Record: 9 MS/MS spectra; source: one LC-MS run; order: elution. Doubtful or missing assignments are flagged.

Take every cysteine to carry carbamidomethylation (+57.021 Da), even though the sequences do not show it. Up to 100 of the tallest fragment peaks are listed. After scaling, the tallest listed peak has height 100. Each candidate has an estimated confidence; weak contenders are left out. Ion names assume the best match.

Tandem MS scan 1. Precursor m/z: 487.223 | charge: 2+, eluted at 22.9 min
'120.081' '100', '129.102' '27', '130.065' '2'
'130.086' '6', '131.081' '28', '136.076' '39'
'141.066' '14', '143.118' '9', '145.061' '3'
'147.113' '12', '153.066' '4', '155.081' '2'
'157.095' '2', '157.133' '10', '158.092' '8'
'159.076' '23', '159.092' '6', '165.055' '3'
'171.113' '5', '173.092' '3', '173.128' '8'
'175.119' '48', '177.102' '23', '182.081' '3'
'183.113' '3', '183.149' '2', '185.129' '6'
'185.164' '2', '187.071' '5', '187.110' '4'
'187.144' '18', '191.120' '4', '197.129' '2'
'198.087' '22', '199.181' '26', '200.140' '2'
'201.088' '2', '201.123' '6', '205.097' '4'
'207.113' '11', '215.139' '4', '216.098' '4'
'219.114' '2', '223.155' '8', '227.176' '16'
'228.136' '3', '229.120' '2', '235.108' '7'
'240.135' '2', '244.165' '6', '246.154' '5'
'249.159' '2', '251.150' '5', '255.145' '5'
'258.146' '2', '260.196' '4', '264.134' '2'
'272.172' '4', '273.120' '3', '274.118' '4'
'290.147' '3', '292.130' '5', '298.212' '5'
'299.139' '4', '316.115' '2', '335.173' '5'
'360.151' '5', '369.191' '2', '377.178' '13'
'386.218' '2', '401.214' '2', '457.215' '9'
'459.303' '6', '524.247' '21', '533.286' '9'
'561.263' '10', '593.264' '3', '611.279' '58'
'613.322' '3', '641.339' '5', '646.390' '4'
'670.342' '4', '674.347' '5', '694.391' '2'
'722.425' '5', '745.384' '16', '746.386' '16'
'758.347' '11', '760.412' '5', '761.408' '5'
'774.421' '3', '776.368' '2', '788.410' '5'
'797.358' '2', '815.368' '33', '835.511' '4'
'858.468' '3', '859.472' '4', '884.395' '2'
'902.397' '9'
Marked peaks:
175.12	y1 +R
290.15	y2 +D
377.18	y3 +S
524.25	y4 +F
611.28	y5 +S
758.35	y6 +F
815.37	y7 +G
902.40	y8 +S
159.08	b2 +AS
216.10	b3 +G
158.09	y1-NH3
273.12	y2-NH3
360.15	y3-NH3
593.26	y5-H2O
797.36	y7-H2O
884.40	y8-H2O
141.07	b2-H2O
198.09	b3-H2O
131.08	a2
145.06	internal-SG
177.10	internal-GF-CO
205.10	internal-GF
207.11	internal-FS-CO
235.11	internal-FS
274.12	internal-SGF-H2O
292.13	internal-SGF
120.08	imm F
Matches:
  ASGFSFSDR	75%

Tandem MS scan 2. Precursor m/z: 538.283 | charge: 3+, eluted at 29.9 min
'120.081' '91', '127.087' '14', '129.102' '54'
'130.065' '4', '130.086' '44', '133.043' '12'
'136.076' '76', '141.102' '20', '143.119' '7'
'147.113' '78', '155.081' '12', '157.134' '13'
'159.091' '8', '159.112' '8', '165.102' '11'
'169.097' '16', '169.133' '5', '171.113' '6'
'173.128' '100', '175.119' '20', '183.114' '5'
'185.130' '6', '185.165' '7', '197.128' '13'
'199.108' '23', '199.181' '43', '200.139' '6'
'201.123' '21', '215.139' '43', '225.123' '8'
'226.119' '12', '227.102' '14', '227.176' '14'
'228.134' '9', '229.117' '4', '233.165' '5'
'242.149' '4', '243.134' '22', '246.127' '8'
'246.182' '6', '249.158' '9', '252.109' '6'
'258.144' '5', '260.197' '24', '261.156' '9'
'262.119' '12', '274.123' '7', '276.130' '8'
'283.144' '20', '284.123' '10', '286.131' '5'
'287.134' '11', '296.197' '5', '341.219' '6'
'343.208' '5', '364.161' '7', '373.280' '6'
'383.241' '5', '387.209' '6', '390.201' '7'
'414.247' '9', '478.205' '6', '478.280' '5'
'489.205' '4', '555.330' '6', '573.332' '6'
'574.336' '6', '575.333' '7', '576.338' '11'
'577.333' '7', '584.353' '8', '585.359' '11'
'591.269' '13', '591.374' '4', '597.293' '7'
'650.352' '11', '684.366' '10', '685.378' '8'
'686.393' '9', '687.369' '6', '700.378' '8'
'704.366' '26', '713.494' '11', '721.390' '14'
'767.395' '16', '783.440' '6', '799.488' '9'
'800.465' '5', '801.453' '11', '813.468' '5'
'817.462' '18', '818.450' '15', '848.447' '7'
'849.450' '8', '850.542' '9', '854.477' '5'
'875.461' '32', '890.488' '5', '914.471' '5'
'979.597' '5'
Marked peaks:
147.11	y1 +K
246.18	y2 +V
383.24	y3 +H
555.33	y5 +AT
684.37	y6 +E
783.44	y7 +V
854.48	y8 +A
243.13	b2 +EL
129.10	y1-H2O
130.09	y1-NH3
225.12	b2-H2O
215.14	a2
Matches:
  ELVPADMAVEATHVK with an M+3 precursor	99%
Theoretical neutral mass: 1608.8181 Da
Explained intensity: 20%
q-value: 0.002
Order not shown by the fragments: E1-L2, V3-M7, A11-T12

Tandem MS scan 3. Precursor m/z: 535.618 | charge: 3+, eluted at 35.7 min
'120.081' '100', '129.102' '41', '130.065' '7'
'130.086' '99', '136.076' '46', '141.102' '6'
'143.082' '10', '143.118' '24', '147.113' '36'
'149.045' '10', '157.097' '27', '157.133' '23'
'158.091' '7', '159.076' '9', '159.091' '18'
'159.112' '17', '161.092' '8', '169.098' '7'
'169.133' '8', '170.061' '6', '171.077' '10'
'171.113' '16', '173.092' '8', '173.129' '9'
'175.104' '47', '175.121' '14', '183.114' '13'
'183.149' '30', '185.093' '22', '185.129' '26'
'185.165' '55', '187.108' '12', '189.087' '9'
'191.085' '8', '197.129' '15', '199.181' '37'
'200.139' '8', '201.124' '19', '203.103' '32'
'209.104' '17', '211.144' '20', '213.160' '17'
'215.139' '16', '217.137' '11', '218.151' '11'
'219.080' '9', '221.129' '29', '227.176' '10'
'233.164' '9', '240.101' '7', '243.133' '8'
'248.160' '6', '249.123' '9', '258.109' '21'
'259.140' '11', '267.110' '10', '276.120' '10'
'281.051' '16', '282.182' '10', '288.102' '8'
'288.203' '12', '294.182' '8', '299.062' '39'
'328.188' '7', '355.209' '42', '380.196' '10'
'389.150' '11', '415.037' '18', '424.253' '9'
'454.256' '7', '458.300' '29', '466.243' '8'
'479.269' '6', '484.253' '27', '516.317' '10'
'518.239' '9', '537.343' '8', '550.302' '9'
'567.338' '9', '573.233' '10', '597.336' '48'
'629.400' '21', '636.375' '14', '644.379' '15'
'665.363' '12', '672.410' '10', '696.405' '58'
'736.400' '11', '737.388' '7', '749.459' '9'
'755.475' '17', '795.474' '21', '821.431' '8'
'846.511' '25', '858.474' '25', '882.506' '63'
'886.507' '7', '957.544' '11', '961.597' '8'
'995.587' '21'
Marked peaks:
147.11	y1 +K
218.15	y2 +A
355.21	y3 +H
484.25	y4 +E
597.34	y5 +L
696.41	y6 +V
795.47	y7 +V
882.51	y8 +S
995.59	y9 +I
203.10	b2 +TT
129.10	y1-H2O
130.09	y1-NH3
200.14	y2-H2O
201.12	y2-NH3
466.24	y4-H2O
185.09	b2-H2O
258.11	internal-TSS-H2O
276.12	internal-TSS
380.20	internal-LEH
Matches:
  TTTSSMISVVLEHAK with an M+1 precursor	99%
Theoretical neutral mass: 1602.8287 Da
Explained intensity: 32%
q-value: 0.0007
Order not shown by the fragments: T3-M6

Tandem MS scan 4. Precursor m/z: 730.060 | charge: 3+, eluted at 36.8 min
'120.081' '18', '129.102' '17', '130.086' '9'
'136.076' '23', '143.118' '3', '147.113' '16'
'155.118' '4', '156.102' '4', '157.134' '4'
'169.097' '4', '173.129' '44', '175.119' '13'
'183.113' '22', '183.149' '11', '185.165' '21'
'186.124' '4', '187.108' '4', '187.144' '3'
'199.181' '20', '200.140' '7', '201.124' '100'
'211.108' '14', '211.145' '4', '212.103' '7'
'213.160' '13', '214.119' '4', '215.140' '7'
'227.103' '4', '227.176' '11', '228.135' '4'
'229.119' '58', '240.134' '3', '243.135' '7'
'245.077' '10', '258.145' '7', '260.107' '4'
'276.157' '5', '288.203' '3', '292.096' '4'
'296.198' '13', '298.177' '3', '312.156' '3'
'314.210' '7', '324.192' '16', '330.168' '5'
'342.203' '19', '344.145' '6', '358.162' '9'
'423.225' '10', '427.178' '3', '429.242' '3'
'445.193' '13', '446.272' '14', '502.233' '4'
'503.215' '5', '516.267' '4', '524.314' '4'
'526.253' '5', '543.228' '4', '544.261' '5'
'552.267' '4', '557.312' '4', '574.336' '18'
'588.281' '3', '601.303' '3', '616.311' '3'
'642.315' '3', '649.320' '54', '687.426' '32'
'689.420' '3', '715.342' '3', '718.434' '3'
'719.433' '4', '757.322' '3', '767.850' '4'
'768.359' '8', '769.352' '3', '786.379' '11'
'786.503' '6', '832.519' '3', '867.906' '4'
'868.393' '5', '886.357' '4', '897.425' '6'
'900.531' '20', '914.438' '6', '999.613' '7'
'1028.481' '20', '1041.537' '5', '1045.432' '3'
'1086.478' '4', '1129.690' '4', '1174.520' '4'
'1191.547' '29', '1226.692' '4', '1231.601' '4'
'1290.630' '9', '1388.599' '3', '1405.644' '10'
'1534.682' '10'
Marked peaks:
175.12	y1 +R
288.20	y2 +I
446.27	y4 +GT
574.34	y5 +Q
687.43	y6 +L
900.53	y8 +NV
999.61	y9 +V
213.16	b2 +VL
616.31	b6
1041.54	b11
186.12	y3-H2O 2+
429.24	y4-NH3
557.31	y5-NH3
1226.69	y12-CH4SO
185.17	a2
Matches:
  VLGSMQAPISGM(ox)VNVLQGTIR with an M+1 precursor	98%
Theoretical neutral mass: 2186.1551 Da
Explained intensity: 16%
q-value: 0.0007
Order not shown by the fragments: V1-L2, G3-Q6, A7-G11, N14-V15, G18-T19

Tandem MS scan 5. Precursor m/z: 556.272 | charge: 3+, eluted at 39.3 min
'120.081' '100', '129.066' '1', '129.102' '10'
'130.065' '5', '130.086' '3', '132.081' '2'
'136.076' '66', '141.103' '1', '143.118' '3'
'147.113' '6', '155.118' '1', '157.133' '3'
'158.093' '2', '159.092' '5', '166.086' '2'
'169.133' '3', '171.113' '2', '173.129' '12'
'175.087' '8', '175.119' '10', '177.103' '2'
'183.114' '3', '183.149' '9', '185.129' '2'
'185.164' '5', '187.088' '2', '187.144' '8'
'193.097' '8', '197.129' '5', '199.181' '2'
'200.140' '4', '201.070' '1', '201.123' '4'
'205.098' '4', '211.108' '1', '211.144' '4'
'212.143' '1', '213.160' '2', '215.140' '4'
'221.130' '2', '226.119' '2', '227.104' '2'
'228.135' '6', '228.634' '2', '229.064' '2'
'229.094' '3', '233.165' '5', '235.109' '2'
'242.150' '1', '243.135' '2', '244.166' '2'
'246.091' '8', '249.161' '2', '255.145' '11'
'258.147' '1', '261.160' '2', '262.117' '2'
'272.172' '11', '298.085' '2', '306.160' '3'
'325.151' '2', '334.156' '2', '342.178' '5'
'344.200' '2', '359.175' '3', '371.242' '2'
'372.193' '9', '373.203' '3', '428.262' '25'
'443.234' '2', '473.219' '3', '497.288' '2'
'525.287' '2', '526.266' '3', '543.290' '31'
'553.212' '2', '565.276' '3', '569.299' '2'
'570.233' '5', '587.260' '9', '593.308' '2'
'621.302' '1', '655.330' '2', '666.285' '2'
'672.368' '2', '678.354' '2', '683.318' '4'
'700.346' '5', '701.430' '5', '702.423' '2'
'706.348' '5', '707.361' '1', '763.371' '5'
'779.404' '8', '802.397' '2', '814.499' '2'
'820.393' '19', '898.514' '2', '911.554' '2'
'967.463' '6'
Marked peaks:
175.12	y1 +R
272.17	y2 +P
371.24	y3 +V
428.26	y4 +G
543.29	y5 +N(deam)
706.35	y6 +Y
763.37	y7 +G
820.39	y8 +G
967.46	y9 +F
246.09	b2 +MN
359.18	b3 +L
473.22	b4 +N
587.26	b5 +N
700.35	b6 +L
158.09	y1-NH3
255.15	y2-NH3
526.27	y5-NH3
229.06	b2-NH3
570.23	b5-NH3
683.32	b6-NH3
169.13	internal-VP-CO
177.10	internal-FG-CO
197.13	internal-VP
200.14	internal-NL-CO
205.10	internal-FG
228.14	internal-NL
229.09	internal-NN
233.17	internal-LF-CO
261.16	internal-LF
262.12	internal-FGG
342.18	internal-NLN
120.08	imm F
136.08	imm Y
Matches:
  MNLNNLFGGYN(deam)GVPR	99%
Theoretical neutral mass: 1665.7933 Da
Explained intensity: 64%
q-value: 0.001
Order not shown by the fragments: M1-N2

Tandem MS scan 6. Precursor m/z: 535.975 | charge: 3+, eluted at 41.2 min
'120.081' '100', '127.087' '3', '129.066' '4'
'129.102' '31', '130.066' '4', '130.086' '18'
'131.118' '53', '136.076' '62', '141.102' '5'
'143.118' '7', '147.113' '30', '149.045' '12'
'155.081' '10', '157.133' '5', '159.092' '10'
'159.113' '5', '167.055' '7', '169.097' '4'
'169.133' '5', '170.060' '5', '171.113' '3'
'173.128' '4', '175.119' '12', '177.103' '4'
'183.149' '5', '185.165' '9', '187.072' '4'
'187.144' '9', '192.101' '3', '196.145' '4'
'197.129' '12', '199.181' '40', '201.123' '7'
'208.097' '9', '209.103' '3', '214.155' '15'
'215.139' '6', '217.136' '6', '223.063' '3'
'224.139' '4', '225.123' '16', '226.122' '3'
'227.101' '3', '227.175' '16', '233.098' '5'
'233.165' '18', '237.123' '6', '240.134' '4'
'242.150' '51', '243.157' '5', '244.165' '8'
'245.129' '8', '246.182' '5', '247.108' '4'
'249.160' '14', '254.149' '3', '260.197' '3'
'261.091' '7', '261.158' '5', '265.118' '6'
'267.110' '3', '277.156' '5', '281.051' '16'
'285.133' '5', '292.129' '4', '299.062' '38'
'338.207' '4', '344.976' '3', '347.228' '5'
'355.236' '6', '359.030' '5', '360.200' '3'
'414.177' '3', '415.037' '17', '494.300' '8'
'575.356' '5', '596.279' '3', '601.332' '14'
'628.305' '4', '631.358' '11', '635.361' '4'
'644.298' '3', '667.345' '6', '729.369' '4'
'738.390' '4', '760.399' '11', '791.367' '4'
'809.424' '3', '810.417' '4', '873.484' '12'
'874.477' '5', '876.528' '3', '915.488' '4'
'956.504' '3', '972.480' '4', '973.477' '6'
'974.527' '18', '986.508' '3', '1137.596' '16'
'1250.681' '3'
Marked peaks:
147.11	y1 +K
246.18	y2 +V
347.23	y3 +T
494.30	y4 +F
631.36	y5 +H
760.40	y6 +E
873.48	y7 +I
974.53	y8 +T
1137.60	y9 +Y
1250.68	y10 +I
242.15	b2 +LQ
355.24	b3 +I
129.10	y1-H2O
130.09	y1-NH3
224.14	b2-H2O
225.12	b2-NH3
338.21	b3-NH3
214.16	a2
414.18	internal-EHF
120.08	imm F
136.08	imm Y
Matches:
  LQIIYTIEHFTVK with an M+1 precursor	99%
Theoretical neutral mass: 1603.8974 Da
Explained intensity: 42%
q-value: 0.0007
Order not shown by the fragments: L1-Q2

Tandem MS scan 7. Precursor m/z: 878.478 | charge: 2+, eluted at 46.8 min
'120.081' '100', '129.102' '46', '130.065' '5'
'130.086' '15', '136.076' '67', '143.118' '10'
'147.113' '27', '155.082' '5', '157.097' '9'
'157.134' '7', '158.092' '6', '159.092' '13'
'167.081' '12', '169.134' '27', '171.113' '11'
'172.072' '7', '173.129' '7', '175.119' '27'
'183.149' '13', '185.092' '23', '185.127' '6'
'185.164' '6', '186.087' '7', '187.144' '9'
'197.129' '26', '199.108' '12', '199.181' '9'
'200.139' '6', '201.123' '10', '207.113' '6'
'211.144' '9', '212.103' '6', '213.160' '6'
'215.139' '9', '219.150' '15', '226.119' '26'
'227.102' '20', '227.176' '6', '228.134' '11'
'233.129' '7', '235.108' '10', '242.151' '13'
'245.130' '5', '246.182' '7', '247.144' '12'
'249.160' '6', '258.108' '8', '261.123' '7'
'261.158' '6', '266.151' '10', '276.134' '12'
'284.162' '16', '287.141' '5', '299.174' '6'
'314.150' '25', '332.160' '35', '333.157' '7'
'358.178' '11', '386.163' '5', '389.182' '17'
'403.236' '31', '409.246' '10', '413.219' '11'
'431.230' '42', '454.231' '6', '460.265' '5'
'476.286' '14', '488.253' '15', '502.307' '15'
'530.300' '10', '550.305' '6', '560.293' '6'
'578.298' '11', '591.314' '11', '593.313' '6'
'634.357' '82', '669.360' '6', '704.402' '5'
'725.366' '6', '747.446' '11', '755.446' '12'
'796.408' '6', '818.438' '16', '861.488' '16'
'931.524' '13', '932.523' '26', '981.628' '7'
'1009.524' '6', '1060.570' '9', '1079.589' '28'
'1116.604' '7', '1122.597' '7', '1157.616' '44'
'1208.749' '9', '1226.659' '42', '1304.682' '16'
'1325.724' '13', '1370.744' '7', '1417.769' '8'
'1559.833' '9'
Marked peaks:
147.11	y1 +K
246.18	y2 +V
409.25	y3 +Y
634.36	y5 +PQ
747.45	y6 +L
861.49	y7 +N
932.52	y8 +A
1079.59	y9 +F
1226.66	y10 +F
1325.72	y11 +V
1559.83	y13 +SF
197.13	b2 +VP
284.16	b3 +S
431.23	b4 +F
530.30	b5 +V
1009.52	b9
1122.60	b10 +L
129.10	y1-H2O
130.09	y1-NH3
266.15	b3-H2O
413.22	b4-H2O
169.13	a2
403.24	a4
502.31	a5
157.10	internal-PS-CO
158.09	internal-AN-CO
167.08	internal-PS-H2O
183.15	internal-LP-CO
185.09	internal-PS
186.09	internal-AN
200.14	internal-NL-CO
207.11	internal-SF-CO
211.14	internal-LP
219.15	internal-FV-CO
226.12	internal-PQ
228.13	internal-NL
235.11	internal-SF
247.14	internal-FV
299.17	internal-ANL
314.15	internal-PSF-H2O
332.16	internal-PSF
333.16	internal-FAN
389.18	internal-PQY
488.25	internal-PQYV
578.30	internal-PSFVF
725.37	internal-PSFVFF
120.08	imm F
136.08	imm Y
Matches:
  VPSFVFFANLPQYVK	99%
Theoretical neutral mass: 1754.9396 Da
Explained intensity: 67%
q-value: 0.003
Order not shown by the fragments: V1-P2, P11-Q12

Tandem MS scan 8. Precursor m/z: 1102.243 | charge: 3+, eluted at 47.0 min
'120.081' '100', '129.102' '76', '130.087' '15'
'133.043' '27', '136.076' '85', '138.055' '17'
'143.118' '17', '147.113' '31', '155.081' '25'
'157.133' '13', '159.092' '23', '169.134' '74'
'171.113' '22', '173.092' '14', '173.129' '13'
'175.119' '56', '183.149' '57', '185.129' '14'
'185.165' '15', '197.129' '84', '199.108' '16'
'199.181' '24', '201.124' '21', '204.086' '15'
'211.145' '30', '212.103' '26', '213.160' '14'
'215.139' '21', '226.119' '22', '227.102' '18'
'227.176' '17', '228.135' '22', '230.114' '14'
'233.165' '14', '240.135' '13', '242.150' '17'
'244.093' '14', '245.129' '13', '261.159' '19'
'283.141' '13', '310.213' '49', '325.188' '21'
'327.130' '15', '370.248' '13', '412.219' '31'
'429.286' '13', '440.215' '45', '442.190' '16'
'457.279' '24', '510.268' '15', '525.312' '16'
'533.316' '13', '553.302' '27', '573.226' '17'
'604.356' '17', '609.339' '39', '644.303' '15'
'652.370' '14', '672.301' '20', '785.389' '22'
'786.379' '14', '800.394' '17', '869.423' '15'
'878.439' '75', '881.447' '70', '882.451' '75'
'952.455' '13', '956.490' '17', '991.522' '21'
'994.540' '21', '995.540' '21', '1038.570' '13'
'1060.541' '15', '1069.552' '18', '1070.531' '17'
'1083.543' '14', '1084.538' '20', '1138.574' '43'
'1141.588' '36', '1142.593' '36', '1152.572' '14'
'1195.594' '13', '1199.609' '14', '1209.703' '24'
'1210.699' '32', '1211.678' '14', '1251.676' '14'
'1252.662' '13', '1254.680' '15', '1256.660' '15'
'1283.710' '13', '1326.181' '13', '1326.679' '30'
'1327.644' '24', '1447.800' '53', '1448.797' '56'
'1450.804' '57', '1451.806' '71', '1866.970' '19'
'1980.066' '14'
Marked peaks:
147.11	y1 +K
800.39	y8
956.49	y9 +R
1283.71	y12 +TIL
1866.97	y17
1980.07	y18 +L
1326.18	y24 2+
327.13	b4
440.22	b5 +I
553.30	b6 +I
652.37	b7 +V
129.10	y1-H2O
130.09	y1-NH3
412.22	a5
136.08	imm Y
1326.68	y24 2+ isotope
Matches:
  DGGPIIVPTQDMVLGSYYLTILRPNAQGEGK with an M+2 precursor	90%
Theoretical neutral mass: 3301.7017 Da
Explained intensity: 17%
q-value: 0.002
Order not shown by the fragments: D1-P4, P8-V13, G15-L19, T20-L22, P24-G30

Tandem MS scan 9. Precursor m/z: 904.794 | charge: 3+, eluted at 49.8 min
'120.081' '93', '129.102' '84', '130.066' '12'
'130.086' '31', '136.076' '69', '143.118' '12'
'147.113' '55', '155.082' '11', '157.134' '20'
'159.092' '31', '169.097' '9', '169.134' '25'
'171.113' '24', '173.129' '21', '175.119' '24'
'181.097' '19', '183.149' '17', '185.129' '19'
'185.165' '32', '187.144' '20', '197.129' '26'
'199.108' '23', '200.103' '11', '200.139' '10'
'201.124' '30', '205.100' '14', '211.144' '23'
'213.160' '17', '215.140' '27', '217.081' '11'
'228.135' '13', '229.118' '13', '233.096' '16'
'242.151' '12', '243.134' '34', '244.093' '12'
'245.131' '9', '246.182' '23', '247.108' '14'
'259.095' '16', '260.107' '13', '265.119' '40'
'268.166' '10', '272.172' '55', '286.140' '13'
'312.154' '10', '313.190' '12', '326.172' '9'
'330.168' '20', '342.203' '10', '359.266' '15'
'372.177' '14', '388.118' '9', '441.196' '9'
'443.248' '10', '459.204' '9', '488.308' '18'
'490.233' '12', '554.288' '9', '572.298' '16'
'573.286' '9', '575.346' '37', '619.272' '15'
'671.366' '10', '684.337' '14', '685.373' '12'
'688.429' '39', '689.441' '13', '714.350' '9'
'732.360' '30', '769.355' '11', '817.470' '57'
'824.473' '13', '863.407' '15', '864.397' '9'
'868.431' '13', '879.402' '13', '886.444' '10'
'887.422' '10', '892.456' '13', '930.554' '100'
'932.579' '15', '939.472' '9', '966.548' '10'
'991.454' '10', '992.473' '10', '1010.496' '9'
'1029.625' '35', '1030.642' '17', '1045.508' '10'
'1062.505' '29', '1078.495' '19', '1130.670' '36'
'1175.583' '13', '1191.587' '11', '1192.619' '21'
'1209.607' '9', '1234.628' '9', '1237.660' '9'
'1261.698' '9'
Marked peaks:
147.11	y1 +K
246.18	y2 +V
359.27	y3 +L
488.31	y4 +E
575.35	y5 +S
688.43	y6 +L
817.47	y7 +E
930.55	y8 +L
1029.63	y9 +V
1130.67	y10 +T
233.10	b2 +MT
181.10	b3 2+ +K
490.23	b4 +E
619.27	b5 +E
732.36	b6 +I
863.41	b7 +M
991.45	b8 +Q
1062.51	b9 +A
1175.58	b10 +I
129.10	y1-H2O
130.09	y1-NH3
714.35	b6-H2O
205.10	a2
312.15	internal-ELS-H2O
313.19	internal-QAI
330.17	internal-ELS
342.20	internal-VLE
372.18	internal-EEI
443.25	internal-TVLE
Matches:
  MTKEEIMQAIEEM(ox)TVLELSELVK with an M+2 precursor	75%
  MTKEEIM(ox)QAIEEMTVLELSELVK with an M+2 precursor	25%

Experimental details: Protease for the digest: trypsin. Fragmentation was carried out by HCD, with Q Exactive HF as the instrument.